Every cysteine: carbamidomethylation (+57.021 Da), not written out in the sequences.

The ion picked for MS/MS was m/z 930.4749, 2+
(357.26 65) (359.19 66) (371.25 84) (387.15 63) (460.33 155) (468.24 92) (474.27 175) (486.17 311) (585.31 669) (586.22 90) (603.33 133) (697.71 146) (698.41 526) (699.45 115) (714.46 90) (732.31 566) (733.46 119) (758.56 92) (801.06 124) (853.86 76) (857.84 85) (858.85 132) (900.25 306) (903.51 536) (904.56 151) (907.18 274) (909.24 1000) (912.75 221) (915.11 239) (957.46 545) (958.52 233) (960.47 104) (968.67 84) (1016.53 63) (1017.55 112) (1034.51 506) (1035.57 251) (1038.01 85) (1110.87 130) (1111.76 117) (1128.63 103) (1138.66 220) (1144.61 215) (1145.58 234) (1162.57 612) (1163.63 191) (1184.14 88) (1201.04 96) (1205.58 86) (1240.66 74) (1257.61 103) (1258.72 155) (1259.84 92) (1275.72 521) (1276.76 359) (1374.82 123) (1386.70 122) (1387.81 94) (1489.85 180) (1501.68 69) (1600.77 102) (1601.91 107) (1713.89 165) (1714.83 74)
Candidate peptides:
1. ATLTVDKSSSTAYM(+15.99)QLK (85%)
Formula: C79H134N20O29S
Calculated mass: 1858.9346 Da
Precursor mass error: +0.3 ppm
Cleavages seen: 6 of 16
Observed mass: 1858.935 Da
Residues the ladder does not order: A1-T4, D6-S9, S10-A12, Y13-Q15
What each peak is:
* 698.41 = y5
* 957.46 = y8
* 387.15 = b4
* 486.17 = b5
* 903.51 = b9
* 1162.57 = b12
* 1600.77 = b15
* 801.06 = b15++
* 1713.89 = b16
* 371.25 = y3-NH3
* 468.24 = b5-H2O
* 1144.61 = b12-H2O
* 1145.58 = b12-NH3
* 359.19 = a4
* 699.45 = y5 isotope
* 904.56 = b9 isotope
* 958.52 = y8 isotope
* 1163.63 = b12 isotope
* 1601.91 = b15 isotope
* 1714.83 = b16 isotope

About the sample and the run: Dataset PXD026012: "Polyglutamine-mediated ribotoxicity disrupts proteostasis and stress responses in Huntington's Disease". Organisms in this study: Homo sapiens and Mus musculus. The peptides come from proteins digested with trypsin. Fragment m/z values are accurate only to about 0.5.